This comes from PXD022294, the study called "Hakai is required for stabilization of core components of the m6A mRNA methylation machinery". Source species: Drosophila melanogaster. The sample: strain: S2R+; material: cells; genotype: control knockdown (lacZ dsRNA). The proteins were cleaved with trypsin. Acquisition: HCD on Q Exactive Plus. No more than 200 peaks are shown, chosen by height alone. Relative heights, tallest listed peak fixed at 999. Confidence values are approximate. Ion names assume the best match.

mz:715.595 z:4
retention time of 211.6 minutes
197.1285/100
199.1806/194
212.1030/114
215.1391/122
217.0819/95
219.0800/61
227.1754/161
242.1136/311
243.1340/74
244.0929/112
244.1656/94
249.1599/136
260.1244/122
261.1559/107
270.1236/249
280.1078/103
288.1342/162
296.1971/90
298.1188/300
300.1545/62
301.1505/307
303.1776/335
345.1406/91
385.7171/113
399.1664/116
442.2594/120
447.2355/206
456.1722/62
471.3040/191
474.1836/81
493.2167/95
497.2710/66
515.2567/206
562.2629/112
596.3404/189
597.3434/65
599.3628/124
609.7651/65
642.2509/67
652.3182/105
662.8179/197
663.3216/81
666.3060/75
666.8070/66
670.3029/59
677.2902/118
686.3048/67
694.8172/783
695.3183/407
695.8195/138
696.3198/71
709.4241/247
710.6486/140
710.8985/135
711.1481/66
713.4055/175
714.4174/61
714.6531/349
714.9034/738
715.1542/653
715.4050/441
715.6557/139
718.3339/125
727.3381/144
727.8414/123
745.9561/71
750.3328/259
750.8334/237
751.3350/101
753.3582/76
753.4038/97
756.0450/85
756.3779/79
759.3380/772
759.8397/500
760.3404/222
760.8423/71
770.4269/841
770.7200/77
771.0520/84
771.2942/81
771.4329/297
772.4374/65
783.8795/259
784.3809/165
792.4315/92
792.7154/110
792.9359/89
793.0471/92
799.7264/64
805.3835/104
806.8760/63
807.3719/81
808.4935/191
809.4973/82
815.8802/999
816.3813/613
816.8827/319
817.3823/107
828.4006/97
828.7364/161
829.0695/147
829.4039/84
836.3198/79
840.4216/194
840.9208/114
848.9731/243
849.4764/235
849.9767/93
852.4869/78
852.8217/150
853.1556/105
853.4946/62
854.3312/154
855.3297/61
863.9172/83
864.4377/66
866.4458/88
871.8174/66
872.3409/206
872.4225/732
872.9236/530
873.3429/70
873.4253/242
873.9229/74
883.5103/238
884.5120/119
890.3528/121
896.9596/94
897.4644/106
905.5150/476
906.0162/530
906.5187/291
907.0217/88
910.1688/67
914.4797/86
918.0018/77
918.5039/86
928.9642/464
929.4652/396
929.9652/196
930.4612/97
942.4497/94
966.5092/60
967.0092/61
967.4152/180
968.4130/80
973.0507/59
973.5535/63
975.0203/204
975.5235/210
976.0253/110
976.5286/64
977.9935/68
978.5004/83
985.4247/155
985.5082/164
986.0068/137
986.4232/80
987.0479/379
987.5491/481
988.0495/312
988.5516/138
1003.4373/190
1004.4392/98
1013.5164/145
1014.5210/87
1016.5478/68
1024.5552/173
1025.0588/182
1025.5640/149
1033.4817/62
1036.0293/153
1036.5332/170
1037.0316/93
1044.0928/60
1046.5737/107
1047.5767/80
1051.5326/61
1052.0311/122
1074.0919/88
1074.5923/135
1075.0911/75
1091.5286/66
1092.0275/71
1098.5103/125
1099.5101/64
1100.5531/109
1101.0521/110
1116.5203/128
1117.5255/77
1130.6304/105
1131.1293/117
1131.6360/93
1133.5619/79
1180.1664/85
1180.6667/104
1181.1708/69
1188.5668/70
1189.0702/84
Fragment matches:
y2: 261.1559
y3: 447.2355
y4: 562.2629
y5: 677.2902
y6: 805.3835
y7: 942.4497
y9^2+: 609.7651
y10^2+: 666.3060
y11^2+: 694.8172
y12^2+: 759.3380
y13^2+: 815.8802
y14^2+: 872.4225
y15^2+: 928.9642
y16^2+: 985.5082
y17^2+: 1036.0293
y18^2+: 1100.5531
b7: 890.3528
b8: 1003.4373
b9: 1116.5203
y11-64^2+: 662.8179
y11-17^2+: 686.3048
y12-64^2+: 727.3381
y12-18^2+: 750.3328
y13-64^2+: 783.8795
y13-18^2+: 806.8760
y13-17^2+: 807.3719
y14-64^2+: 840.4216
y14-17^2+: 863.9172
y15-64^2+: 896.9596
b2-18: 298.1188
b3-18: 399.1664
b5-18: 642.2509
b6-18: 771.2942
b7-18: 872.3409
b8-18: 985.4247
b9-18: 1098.5103
a2: 288.1342
int(LEG): 300.1545
int(TDQ): 345.1406
int(TDQE): 474.1836
y11-64^2+ isotope: 663.3216
y10^2+ isotope: 666.8070
y11^2+ isotope: 695.3183
y11^2+ 2nd isotope: 695.8195
y11^2+ 3rd isotope: 696.3198
y12-64^2+ isotope: 727.8414
y12-18^2+ isotope: 750.8334
y12-18^2+ 2nd isotope: 751.3350
y12^2+ isotope: 759.8397
y12^2+ 2nd isotope: 760.3404
y12^2+ 3rd isotope: 760.8423
y13-64^2+ isotope: 784.3809
y13^2+ isotope: 816.3813
y13^2+ 2nd isotope: 816.8827
y13^2+ 3rd isotope: 817.3823
y14-64^2+ isotope: 840.9208
y14^2+ isotope: 872.9236
b7-18 isotope: 873.3429
y14^2+ 2nd isotope: 873.4253
y14^2+ 3rd isotope: 873.9229
y15-64^2+ isotope: 897.4644
y15^2+ isotope: 929.4652
y15^2+ 2nd isotope: 929.9652
y15^2+ 3rd isotope: 930.4612
y16^2+ isotope: 986.0068
b8-18 isotope: 986.4232
b8 isotope: 1004.4392
y17^2+ isotope: 1036.5332
y17^2+ 2nd isotope: 1037.0316
b9-18 isotope: 1099.5101
y18^2+ isotope: 1101.0521
b9 isotope: 1117.5255
Possible sequences:
#1 EWTDQETLLLLEGLEM(ox)HKDDWNK - 99%
PTMs: oxidation on M16 | Elemental formula: C126H191N31O43S | Intensity explained: 43% | Bonds covered: 16 of 22 | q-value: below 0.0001 | Source protein: Brahma associated protein 155 kDa (mor, Q9VF03) | Protein positions: 654-676 | Taxon: Drosophila melanogaster | Neutral mass: 2858.351 Da | Residues whose order the peaks leave open: E1-Q5, E15-M16, N22-K23